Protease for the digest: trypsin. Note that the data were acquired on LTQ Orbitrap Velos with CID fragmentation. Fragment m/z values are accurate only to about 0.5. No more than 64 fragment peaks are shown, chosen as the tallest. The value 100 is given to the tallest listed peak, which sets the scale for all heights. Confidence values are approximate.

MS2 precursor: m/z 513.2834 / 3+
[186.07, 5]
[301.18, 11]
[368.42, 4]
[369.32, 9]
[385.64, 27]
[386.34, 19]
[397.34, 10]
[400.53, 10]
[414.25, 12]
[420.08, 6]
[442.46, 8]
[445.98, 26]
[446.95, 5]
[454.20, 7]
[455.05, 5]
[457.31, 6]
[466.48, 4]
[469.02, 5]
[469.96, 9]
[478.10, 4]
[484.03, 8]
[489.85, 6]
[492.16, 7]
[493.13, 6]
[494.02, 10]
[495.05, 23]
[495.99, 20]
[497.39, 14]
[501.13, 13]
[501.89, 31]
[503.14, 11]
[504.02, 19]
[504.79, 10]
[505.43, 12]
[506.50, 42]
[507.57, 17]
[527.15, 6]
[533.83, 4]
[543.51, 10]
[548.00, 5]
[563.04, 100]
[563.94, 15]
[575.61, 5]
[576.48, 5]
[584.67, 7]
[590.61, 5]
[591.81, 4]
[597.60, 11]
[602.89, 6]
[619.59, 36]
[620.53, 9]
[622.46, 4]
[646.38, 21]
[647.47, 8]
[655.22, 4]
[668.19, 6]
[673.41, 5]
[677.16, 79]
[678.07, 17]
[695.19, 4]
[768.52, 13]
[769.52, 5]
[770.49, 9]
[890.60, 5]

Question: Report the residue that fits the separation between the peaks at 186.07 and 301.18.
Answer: Gap 115.11: aspartate (D), residue mass 115.03.

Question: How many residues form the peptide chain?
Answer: Residue count: 13.

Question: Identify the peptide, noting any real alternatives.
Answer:
  ANDILKLPYSTFR (99%)

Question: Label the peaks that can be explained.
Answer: 563.04 y_9++, 677.16 y_11++, 506.50 y_8++, 619.59 y_10++, 385.64 y_6++, 768.52 b_7, 414.25 b_4, 301.18 b_3, 770.49 y_6, 442.46 y_7++, 673.41 y_5, 186.07 b_2, 769.52 b_7 M+1

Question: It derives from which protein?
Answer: T-box transcription factor TBX3 (TBX3, O15119), residues 257 to 269 (shared; other genes: 1).

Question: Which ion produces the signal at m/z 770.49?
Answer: Ion y_6 is the peak at m/z 770.49: the last 6 residues (PYSTFR), charge 1+.

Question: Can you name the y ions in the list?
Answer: y5, y6, y7, y8, y9, y10 and y11.

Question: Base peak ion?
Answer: That's y_9++ at m/z 563.04, in other words the last 9 residues (LKLPYSTFR), charge 2+.